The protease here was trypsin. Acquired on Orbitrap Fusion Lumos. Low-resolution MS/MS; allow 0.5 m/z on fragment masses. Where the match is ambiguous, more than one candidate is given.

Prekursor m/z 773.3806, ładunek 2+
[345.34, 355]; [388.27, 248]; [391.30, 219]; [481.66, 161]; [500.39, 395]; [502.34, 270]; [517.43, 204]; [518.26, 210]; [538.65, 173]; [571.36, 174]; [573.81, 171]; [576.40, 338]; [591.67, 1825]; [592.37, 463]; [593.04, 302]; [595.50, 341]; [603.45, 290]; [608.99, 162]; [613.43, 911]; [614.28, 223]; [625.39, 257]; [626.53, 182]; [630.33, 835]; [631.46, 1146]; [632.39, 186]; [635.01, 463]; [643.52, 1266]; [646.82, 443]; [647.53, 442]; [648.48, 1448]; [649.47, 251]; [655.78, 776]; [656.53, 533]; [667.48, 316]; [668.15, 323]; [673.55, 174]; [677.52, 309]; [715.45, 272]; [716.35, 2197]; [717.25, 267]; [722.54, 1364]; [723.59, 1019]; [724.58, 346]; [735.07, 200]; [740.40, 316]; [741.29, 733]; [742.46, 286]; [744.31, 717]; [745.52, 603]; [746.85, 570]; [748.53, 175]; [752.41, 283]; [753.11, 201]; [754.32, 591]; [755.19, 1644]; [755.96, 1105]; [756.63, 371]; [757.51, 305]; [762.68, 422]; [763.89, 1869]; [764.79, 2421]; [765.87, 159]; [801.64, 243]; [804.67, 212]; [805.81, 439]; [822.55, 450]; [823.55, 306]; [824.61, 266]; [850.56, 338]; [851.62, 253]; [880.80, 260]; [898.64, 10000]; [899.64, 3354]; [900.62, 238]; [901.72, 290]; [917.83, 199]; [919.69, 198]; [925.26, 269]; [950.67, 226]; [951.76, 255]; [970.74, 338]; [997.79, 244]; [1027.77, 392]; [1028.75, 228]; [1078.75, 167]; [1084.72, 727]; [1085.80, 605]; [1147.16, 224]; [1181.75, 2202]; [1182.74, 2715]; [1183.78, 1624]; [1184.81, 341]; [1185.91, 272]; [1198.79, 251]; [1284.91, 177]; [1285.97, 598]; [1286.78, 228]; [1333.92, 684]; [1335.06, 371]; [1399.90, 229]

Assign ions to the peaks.
b5-NH3 = 502.34, y5 = 576.40, b6-H2O or y6-NH3 = 630.33, b6-NH3 = 631.46, b6-NH3 M+1 = 632.39, y13 2+ = 643.52, y6 = 647.53, b6 = 648.48, b6 M+1 = 649.47, b7 = 745.52, precursor-H2O 2+ = 764.79, y8 = 801.64, y9 = 898.64, b10 = 970.74, y11 = 1084.72, y11 M+1 = 1085.80, y12-NH3 = 1181.75, y12 = 1198.79, b14 = 1399.90

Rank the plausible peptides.
FLSNGEPGPASQVDK
Certainty: 99%
Other candidates: -

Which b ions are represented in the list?
b6, b7, b10 and b14.

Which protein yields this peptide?
Uncharacterized protein (SELMODRAFT_144456, D8R7I5), residues 37 to 51 (not unique: other genes encoding it, 1).

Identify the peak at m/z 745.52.
It is b7 at m/z 745.52: the first 7 residues (FLSNGEP), charge 1+.